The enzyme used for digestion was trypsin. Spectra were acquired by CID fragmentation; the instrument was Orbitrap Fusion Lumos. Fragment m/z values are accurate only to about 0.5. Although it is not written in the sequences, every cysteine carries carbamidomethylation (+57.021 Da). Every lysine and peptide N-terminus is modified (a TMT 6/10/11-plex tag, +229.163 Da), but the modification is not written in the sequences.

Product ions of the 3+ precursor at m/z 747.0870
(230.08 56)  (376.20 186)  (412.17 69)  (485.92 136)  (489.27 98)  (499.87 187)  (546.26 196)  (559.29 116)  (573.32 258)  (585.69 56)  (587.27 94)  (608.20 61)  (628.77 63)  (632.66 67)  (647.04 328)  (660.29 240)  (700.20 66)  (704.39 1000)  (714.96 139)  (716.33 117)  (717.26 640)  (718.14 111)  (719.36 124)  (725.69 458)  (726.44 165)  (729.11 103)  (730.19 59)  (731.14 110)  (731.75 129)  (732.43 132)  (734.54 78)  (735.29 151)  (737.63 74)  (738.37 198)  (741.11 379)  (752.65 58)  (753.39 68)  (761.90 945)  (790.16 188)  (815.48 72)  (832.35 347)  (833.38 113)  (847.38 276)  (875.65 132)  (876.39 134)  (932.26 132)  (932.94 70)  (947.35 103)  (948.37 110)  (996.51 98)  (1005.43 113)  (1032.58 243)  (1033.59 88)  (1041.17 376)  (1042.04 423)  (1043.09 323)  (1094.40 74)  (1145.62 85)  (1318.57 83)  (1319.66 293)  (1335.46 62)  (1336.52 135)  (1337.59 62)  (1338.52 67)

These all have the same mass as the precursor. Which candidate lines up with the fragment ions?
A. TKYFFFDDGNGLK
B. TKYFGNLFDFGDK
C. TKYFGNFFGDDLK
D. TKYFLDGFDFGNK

Candidate A, TKYFFFDDGNGLK. Count of matched b and y ions: 18 for A, 5 for B, 8 for C and 6 for D.

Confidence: 99%
Ion assignments: y1 (376.20), y2 (489.27), b4++ (499.87), y3 (546.26), b5++ (573.32), b6++ (647.04), y4 (660.29), b7++ (704.39), y5 (717.26), y5 13C (718.14), precursor-H2O+++ (741.11), b8++ (761.90), b9++ (790.16), y6 (832.35), b10++ (847.38), b11++ (876.39), b12++ (932.26), y7 (947.35), y8 (1094.40), b5 (1145.62)